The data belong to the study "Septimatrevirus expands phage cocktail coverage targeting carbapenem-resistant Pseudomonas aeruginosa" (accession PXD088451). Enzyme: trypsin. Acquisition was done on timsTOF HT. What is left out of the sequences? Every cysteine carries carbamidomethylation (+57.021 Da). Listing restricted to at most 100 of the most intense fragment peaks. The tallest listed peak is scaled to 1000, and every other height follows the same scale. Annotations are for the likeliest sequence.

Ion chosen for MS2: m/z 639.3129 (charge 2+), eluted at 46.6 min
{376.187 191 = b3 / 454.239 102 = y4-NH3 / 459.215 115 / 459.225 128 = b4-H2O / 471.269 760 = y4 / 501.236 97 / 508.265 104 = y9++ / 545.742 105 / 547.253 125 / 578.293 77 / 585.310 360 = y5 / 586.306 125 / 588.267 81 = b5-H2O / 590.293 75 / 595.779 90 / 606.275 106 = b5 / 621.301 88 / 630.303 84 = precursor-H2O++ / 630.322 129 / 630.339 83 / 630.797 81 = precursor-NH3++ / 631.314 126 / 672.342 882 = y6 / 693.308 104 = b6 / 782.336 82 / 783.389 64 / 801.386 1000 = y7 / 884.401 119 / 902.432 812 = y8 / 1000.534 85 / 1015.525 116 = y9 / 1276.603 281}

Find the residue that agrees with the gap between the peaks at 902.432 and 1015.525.
Gap: 113.093 | Match: leucine or isoleucine (L/I) | Residue mass: 113.084

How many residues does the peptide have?
Peptide length = 11 residues.

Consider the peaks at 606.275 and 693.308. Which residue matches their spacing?
The gap is 87.033, which matches serine (S), residue mass 87.032.

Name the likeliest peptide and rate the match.
FDITESNPAQR (very strong)

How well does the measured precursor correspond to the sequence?
Theoretical m/z 639.3097; mass error +5.1 ppm.

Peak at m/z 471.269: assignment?
m/z 471.269 is due to y4, that is, the last 4 residues (PAQR), charge 1+.